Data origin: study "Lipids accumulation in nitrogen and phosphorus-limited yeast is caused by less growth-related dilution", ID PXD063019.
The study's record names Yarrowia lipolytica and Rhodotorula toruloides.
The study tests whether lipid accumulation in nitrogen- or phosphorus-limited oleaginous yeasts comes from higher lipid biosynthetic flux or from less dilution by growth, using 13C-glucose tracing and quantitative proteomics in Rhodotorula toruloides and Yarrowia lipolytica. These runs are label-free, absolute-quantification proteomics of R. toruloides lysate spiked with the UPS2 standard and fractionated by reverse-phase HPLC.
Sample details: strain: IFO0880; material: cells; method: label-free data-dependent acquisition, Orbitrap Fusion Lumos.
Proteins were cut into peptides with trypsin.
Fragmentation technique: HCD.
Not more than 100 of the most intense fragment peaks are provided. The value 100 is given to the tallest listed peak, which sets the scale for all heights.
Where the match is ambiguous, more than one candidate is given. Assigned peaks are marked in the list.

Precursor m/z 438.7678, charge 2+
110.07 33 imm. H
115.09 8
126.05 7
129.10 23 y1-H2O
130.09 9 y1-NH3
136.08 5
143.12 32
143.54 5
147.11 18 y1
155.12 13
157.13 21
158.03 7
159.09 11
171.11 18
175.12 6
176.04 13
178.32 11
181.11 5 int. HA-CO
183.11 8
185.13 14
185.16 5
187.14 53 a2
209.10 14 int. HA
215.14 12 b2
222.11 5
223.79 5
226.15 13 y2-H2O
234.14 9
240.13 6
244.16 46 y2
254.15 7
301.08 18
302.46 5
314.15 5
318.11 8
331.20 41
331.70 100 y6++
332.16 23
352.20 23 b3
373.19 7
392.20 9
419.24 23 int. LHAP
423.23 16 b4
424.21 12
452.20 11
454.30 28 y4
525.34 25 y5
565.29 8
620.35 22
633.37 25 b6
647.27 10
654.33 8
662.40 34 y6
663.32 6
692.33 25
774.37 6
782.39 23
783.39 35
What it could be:
* TLHAPLPK | very high, 98%
Monoisotopic mass: 875.5229 Da
Precursor error: -2.1 ppm
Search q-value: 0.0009
Measured neutral mass: 875.521 Da
Peptide ends: one end was not made by the enzyme